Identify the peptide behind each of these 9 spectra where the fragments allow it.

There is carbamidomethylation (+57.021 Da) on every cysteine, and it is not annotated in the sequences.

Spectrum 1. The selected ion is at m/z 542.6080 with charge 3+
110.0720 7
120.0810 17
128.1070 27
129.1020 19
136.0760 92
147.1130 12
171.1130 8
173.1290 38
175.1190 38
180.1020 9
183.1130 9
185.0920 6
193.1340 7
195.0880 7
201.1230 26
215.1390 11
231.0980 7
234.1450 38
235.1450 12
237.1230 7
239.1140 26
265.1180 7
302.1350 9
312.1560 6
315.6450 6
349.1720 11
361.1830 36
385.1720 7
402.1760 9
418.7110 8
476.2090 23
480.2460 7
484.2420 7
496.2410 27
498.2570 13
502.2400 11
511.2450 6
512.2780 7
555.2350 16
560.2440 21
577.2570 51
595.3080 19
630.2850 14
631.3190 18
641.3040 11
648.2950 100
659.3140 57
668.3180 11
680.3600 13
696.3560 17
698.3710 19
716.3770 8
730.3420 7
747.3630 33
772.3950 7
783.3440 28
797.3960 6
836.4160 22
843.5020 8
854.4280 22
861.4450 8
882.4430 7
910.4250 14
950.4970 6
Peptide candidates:
1. THYTGVIGTTVFDSK (confidence 90%)
Matched intensity: 40%
Source protein: Periplasmic binding family protein (C7S16_4542, A0AAW9CP59)
Protein positions: 340-354
Observed mass: 1624.802 Da
Peaks accounted for: 136.0760 imm. Y | 659.3140 b(6) | 234.1450 y(2) | 496.2410 y(4) | 239.1140 b(2) | 836.4160 y(8)-18 | 854.4280 y(8) | 560.2440 b(5) | 595.3080 y(5) | 129.1020 y(1)-18 | 631.3190 a(6) | 696.3560 y(6) | 120.0810 imm. F | 147.1130 y(1) | 641.3040 b(6)-18 | 349.1720 y(3) | 402.1760 b(3) | 418.7110 y(8)-18^2 | 110.0720 imm. H | 772.3950 b(7) | 797.3960 y(7)
Probably mixed in: VTEATLTYVATDADR/3 at m/z 542.61, with 175.1190 y(1) | 201.1230 b(2) | 361.1830 y(3) | 476.2090 y(4) | 577.2570 y(5) | 648.2950 y(6) | 716.3770 b(7) | 747.3630 y(7) | 910.4250 y(8)

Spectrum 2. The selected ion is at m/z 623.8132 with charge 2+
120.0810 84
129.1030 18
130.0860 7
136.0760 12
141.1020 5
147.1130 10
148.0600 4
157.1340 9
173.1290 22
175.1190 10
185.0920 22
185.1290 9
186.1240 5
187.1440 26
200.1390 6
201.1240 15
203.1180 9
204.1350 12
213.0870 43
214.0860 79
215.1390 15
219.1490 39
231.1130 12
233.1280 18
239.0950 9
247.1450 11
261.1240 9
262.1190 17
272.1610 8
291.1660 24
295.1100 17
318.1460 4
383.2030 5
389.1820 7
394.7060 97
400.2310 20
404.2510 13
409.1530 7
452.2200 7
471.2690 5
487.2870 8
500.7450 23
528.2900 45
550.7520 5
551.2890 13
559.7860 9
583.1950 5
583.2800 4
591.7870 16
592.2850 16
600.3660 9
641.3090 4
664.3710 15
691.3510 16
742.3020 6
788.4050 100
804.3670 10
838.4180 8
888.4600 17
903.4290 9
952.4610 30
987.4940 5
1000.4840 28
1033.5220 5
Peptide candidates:
1. FVPDPYGAPGAR (confidence 98%)
Matched intensity: 53%
Source protein: Amino acid adenylation domain protein (C7S16_0597, A0AAW9D4U0)
Protein positions: 911-922
Observed mass: 1245.612 Da
Peaks accounted for: 788.4050 y(8) | 394.7060 y(8)^2 | 120.0810 imm. F | 528.2900 y(6) | 213.0870 internal PD | 219.1490 a(2) | 1000.4840 y(10) | 500.7450 y(10)^2 | 185.0920 internal PD-28 | 400.2310 y(4) | 233.1280 internal PY-28 | 691.3510 y(7) | 136.0760 imm. Y | 247.1450 b(2) | 175.1190 y(1) | 903.4290 y(9) | 261.1240 internal PY | 452.2200 y(9)^2 | 389.1820 internal PYGA | 471.2690 y(5) | 383.2030 y(4)-17 | 318.1460 internal PYG

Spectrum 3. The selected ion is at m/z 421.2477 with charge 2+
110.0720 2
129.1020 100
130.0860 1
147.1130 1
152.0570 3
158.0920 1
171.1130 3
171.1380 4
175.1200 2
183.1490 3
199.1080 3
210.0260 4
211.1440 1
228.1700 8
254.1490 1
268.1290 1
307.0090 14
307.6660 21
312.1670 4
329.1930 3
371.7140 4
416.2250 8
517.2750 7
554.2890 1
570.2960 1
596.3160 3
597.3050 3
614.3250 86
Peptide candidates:
1. VKPTSPGR (confidence 98%)
Matched intensity: 54%
Source protein: Large ribosomal subunit protein uL2 (rplB, Q2SU30)
Protein positions: 6-13
Observed mass: 840.481 Da
Peaks accounted for: 614.3250 y(6) | 307.6660 y(6)^2 | 228.1700 b(2) | 416.2250 y(4) | 517.2750 y(5) | 312.1670 y(3)-17 | 371.7140 y(7)^2 | 329.1930 y(3) | 596.3160 y(6)-18 | 199.1080 internal PT | 171.1130 internal PT-28 | 597.3050 y(6)-17 | 175.1200 y(1) | 211.1440 b(2)-17 | 158.0920 y(1)-17

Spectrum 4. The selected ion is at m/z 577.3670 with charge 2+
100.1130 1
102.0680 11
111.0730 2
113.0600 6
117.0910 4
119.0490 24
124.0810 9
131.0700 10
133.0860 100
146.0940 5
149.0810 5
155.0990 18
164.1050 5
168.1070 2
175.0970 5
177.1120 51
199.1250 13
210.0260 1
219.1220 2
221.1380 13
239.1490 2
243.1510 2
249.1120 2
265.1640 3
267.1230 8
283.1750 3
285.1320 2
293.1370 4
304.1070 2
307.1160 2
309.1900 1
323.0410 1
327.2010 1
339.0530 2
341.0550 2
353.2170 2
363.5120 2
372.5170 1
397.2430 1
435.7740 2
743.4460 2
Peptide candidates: unidentified
Observed mass: 1152.719 Da

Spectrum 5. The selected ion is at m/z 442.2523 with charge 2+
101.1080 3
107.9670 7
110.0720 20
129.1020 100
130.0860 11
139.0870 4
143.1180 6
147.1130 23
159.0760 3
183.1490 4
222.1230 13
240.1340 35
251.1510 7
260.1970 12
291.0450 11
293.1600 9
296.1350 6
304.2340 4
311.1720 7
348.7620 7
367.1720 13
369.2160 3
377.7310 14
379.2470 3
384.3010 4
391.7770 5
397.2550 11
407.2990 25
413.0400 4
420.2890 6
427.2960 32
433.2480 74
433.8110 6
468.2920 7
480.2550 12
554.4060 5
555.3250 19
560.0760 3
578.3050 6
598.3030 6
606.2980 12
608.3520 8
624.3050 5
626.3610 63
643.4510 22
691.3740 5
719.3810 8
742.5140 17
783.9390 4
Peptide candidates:
1. EKASAHLK (confidence 99%)
Matched intensity: 67%
Source protein: Glyceraldehyde-3-phosphate dehydrogenase (gap, A0AAW9CYQ8)
Protein positions: 107-114
Observed mass: 882.490 Da
Peaks accounted for: 129.1020 y(1)-18 | 433.2480 prec-18^2 | 626.3610 y(6) | 240.1340 b(2)-18 | 147.1130 y(1) | 110.0720 imm. H | 555.3250 y(5) | 377.7310 y(7)^2 | 367.1720 internal ASAH | 260.1970 y(2) | 606.2980 b(6)-18 | 130.0860 y(1)-17 | 397.2550 y(3) | 719.3810 b(7)-18 | 608.3520 y(6)-18 | 468.2920 y(4) | 251.1510 internal HL | 311.1720 b(3)-18 | 296.1350 internal SAH | 624.3050 b(6) | 379.2470 y(3)-18 | 369.2160 y(7)-17^2 | 159.0760 internal AS | 101.1080 imm. K

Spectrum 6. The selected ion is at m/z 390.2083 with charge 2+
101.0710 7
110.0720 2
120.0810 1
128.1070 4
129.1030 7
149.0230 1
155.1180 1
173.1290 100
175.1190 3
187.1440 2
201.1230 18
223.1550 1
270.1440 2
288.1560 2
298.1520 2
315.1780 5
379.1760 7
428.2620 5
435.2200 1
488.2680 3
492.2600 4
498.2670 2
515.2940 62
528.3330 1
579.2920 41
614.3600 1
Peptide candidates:
1. TVSLGM[Oxidation]R (confidence 70%)
Observed mass: 778.402 Da
Peaks accounted for: 173.1290 a(2) | 515.2940 y(5)-64 | 579.2920 y(5) | 201.1230 b(2) | 379.1760 y(3) | 428.2620 y(4)-64 | 315.1780 y(3)-64 | 492.2600 y(4) | 175.1190 y(1) | 288.1560 b(3) | 270.1440 b(3)-18 | 614.3600 y(6)-64

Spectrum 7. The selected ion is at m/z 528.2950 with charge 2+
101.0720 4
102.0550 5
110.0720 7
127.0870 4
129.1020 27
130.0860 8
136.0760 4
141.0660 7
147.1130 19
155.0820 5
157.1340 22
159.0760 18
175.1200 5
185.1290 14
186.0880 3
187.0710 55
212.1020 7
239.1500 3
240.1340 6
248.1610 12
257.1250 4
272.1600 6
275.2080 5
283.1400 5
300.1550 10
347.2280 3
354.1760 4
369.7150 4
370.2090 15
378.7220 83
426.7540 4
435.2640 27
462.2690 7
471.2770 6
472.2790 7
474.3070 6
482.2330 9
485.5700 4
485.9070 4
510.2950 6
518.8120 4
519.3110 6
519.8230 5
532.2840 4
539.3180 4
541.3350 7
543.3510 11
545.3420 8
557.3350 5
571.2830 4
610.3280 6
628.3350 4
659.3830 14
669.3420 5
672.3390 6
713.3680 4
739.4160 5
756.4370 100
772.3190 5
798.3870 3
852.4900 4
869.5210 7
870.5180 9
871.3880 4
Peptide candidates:
1. GELPNAAQKK (confidence 98%)
Matched intensity: 68%
Source protein: Citrate synthase (gltA, A0AAW9CW84)
Protein positions: 97-106
Observed mass: 1054.575 Da
Peaks accounted for: 756.4370 y(7) | 378.7220 y(7)^2 | 187.0710 b(2) | 129.1020 y(1)-18 | 435.2640 y(8)^2 | 147.1130 y(1) | 159.0760 a(2) | 370.2090 y(7)-17^2 | 659.3830 y(6) | 300.1550 b(3) | 482.2330 internal PNAAQ | 130.0860 y(1)-17 | 545.3420 y(5) | 212.1020 internal PN | 869.5210 y(8) | 610.3280 internal PNAAQK | 474.3070 y(4) | 272.1600 a(3) | 739.4160 y(7)-17 | 102.0550 imm. E | 275.2080 y(2) | 283.1400 internal PNA | 426.7540 y(8)-17^2 | 101.0720 imm. Q | 354.1760 internal PNAA | 852.4900 y(8)-17 | 257.1250 internal NAA | 186.0880 internal NA

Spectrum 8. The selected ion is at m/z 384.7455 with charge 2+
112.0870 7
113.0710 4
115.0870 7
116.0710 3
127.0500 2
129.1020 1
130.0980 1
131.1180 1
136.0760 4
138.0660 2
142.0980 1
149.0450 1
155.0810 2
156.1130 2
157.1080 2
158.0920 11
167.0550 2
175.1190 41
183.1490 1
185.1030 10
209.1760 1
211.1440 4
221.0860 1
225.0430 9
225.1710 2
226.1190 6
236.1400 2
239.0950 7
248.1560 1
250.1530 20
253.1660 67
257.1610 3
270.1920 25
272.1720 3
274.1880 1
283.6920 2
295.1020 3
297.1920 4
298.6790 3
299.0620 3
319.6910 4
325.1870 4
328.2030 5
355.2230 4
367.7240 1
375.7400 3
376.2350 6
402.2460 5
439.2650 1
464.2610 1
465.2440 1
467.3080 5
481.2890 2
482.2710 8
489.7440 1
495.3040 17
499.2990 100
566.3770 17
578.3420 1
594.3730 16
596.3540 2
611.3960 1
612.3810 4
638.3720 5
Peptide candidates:
1. IRPGAVR (confidence 75%)
Observed mass: 767.476 Da
Peaks accounted for: 499.2990 y(5) | 253.1660 b(2)-17 | 175.1190 y(1) | 270.1920 b(2) | 250.1530 y(5)^2 | 495.3040 b(5) | 566.3770 a(6) | 594.3730 b(6) | 158.0920 y(1)-17 | 482.2710 y(5)-17 | 112.0870 imm. R-17 | 226.1190 internal PGA | 376.2350 prec-17^2 | 328.2030 y(6)^2 | 638.3720 y(6)-17 | 402.2460 y(4) | 467.3080 a(5) | 325.1870 internal PGAV | 319.6910 y(6)-17^2 | 375.7400 prec-18^2 | 257.1610 y(2)-17 | 155.0810 internal PG | 157.1080 y(1)-18 | 248.1560 b(5)^2 | 274.1880 y(2)

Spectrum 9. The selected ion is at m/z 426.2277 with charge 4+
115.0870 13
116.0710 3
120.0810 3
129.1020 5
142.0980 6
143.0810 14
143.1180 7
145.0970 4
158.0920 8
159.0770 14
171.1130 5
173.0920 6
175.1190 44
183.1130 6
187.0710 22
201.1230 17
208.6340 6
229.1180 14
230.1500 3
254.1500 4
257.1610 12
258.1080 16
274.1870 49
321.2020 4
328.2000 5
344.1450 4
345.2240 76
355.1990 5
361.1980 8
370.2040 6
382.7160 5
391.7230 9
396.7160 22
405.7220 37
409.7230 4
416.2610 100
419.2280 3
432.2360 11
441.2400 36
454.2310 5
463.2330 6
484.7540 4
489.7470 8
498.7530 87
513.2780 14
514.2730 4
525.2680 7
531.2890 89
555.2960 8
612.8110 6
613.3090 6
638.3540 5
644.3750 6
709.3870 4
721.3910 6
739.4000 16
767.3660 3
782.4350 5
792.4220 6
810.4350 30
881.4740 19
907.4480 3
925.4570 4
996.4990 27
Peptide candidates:
1. TAAGDSSEQRAIVAAVR (confidence 90%)
Matched intensity: 31%
Source protein: HAD ATPase, P-type, IC family protein (C7S16_4203, A0AAW9CM46)
Protein positions: 197-213
Observed mass: 1700.882 Da
Peaks accounted for: 416.2610 y(4) | 345.2240 y(3) | 274.1870 y(2) | 175.1190 y(1) | 257.1610 y(2)-17 | 158.0920 y(1)-17 | 173.0920 b(2) | 208.6340 y(4)^2 | 328.2000 y(3)-17 | 145.0970 a(2)

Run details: Species in the dataset: Homo sapiens and Burkholderia thailandensis. Cleavage enzyme: trypsin. MS instrument: Q Exactive.